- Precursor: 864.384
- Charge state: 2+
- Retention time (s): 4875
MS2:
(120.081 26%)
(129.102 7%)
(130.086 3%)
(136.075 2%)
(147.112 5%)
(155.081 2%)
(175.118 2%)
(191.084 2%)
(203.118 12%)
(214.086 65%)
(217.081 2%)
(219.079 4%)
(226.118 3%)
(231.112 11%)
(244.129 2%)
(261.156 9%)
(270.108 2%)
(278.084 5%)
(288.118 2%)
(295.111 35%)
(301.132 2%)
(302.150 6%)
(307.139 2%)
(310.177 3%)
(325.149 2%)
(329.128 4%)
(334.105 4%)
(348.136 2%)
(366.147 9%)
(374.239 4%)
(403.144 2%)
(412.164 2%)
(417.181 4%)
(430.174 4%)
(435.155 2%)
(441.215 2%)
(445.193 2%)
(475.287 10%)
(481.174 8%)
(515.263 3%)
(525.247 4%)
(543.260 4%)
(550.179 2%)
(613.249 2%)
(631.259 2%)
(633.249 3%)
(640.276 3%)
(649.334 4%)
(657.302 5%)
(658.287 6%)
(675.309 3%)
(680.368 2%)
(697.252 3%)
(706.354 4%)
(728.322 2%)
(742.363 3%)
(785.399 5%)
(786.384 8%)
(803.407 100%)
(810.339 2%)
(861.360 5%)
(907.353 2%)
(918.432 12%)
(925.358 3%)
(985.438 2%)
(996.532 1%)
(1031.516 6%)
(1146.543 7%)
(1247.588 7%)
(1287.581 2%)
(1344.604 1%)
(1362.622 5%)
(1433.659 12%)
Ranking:
  FM[+15.9949]ADTDLDPGC[+71.0371]TLNK: fairly high, 90%
Theoretical neutral mass: 1726.7542 Da | Matched intensity: 72% | Backbone bonds with an ion: 13 of 14 | Measured neutral mass: 1726.753 Da
Assigned peaks: 147.11 = y1 | 261.16 = y2 | 374.24 = y3 | 475.29 = y4 | 649.33 = y5 | 706.35 = y6 | 803.41 = y7 | 918.43 = y8 | 1031.52 = y9 | 1146.54 = y10 | 1247.59 = y11 | 1362.62 = y12 | 1433.66 = y13 | 295.11 = b2 | 366.15 = b3 | 481.17 = b4 | 697.25 = b6 | 810.34 = b7 | 925.36 = b8 | 129.10 = y1-H2O | 130.09 = y1-NH3 | 244.13 = y2-NH3 | 785.40 = y7-H2O | 786.38 = y7-NH3 | 1344.60 = y12-H2O | 231.11 = b2-CH4SO | 302.15 = b3-CH4SO | 348.14 = b3-H2O | 633.25 = b6-CH4SO | 861.36 = b8-CH4SO | 907.35 = b8-H2O | 155.08 = int(PG) | 191.08 = int(M[+15.9949]A-CO) | 217.08 = int(DT) | 219.08 = int(M[+15.9949]A) | 270.11 = int(DPG) | 288.12 = int(ADT) | 329.13 = int(PGC[+71.0371]) | 334.11 = int(M[+15.9949]AD) | 403.14 = int(ADTD) | 430.17 = int(PGC[+71.0371]T) | 435.16 = int(M[+15.9949]ADT) | 445.19 = int(DTDL) | 543.26 = int(PGC[+71.0371]TL) | 657.30 = int(PGC[+71.0371]TLN) | 120.08 = imm. F

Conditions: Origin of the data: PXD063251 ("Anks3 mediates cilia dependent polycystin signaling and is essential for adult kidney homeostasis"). Source organism: Mus musculus. Recorded for this sample: strain: Pkd1 flox/flox; Pax8rtTA; TetOCre; material: primary kidney cell culture; extract: anti-Anks3 immunoprecipitate, 75 kDa gel band. Digestion: trypsin. MS/MS acquired on Q Exactive Plus.